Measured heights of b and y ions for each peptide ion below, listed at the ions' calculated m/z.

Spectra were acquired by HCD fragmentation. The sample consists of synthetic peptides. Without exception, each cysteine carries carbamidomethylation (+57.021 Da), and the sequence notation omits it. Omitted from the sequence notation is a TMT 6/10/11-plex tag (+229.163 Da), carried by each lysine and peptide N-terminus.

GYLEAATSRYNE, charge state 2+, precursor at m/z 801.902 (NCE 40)
148.06	5	y1
262.10	18	y2
287.19	83	b1
425.17	7	y3
450.26	89	b2
563.34	48	b3
581.27	10	y4
589.82	28	b9++
668.30	11	y5
671.35	4	b10++
692.38	100	b4
728.38	8	b11++
763.42	72	b5
769.35	9	y6
834.46	47	b6
840.38	11	y7
911.42	37	y8
935.50	15	b7
1022.54	7	b8
1040.46	16	y9
1153.55	11	y10
1316.61	8	y11

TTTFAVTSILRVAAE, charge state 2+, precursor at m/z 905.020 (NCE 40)
148.06	18	y1
219.10	10	y2
331.22	62	b1
432.27	33	b2
533.31	54	b3
545.30	13	y5
658.39	11	y6
680.38	59	b4
710.92	25	b11++
751.42	100	b5
771.47	16	y7
795.97	11	b13++
850.49	42	b6
858.50	20	y8
951.53	13	b7
959.55	20	y9
1038.57	25	b8
1058.62	22	y10
1129.66	32	y11
1276.73	25	y12
1377.77	12	y13
1478.82	11	y14

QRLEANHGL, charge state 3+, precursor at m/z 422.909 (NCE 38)
132.10	9	y1
189.12	7	y2
257.67	4	b2++
326.18	3	y3
358.23	4	b1
378.73	13	b4++
414.25	9	b5++
440.23	1	y4
471.27	100	b6++
539.80	1	b7++
568.31	1	b8++
756.46	2	b4
827.49	2	b5
941.54	4	b6

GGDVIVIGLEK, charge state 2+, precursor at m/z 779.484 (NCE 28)
287.19	5	b1
344.21	2	b2
376.28	49	y1
459.24	100	b3
505.32	20	y2
558.31	31	b4
618.40	8	y3
671.39	46	b5
675.42	65	y4
770.46	88	b6
788.51	48	y5
883.55	39	b7
887.58	35	y6
940.57	11	b8
1000.66	15	y7
1053.65	9	b9
1099.73	35	y8
1182.69	12	b10

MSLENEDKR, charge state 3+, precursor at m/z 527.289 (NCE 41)
175.12	36	y1
266.69	100	y2++
324.21	9	y3++
361.21	15	b1
388.73	1	y4++
445.75	12	y5++
448.24	32	b2
510.27	1	y6++
532.38	11	y2
561.33	23	b3
566.81	3	y7++
610.33	11	y8++
647.40	1	y3
690.37	20	b4
804.41	9	b5
890.49	2	y5
933.45	5	b6
1019.53	2	y6
1048.48	17	b7
1219.65	4	y8

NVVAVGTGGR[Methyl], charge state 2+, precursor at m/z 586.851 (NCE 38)
189.13	44	y1
246.16	3	y2
303.18	7	y3
344.21	100	b1
404.23	5	y4
443.28	68	b2
461.25	23	y5
542.35	53	b3
560.32	17	y6
613.39	63	b4
631.35	35	y7
712.46	23	b5
730.42	36	y8
769.48	12	b6
829.49	18	y9
870.52	5	b7
927.55	5	b8
984.57	6	b9

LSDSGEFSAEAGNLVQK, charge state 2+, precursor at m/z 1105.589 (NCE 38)
343.25	38	b1
376.28	70	y1
430.29	17	b2
504.33	69	y2
544.32	4	y8++
545.31	100	b3
603.40	35	y3
632.35	15	b4
689.37	13	b5
716.49	14	y4
818.41	45	b6
830.53	6	y5
887.55	20	y6
958.59	21	y7
965.48	24	b7
1052.51	20	b8
1087.63	11	y8
1123.55	14	b9
1158.67	7	y9
1245.70	7	y10
1252.59	18	b10
1323.63	7	b11
1380.65	5	b12
1392.77	4	y11
1494.69	12	b13
1578.83	2	y13
1607.78	4	b14
1665.86	5	y14
1706.84	2	b15
1780.89	2	y15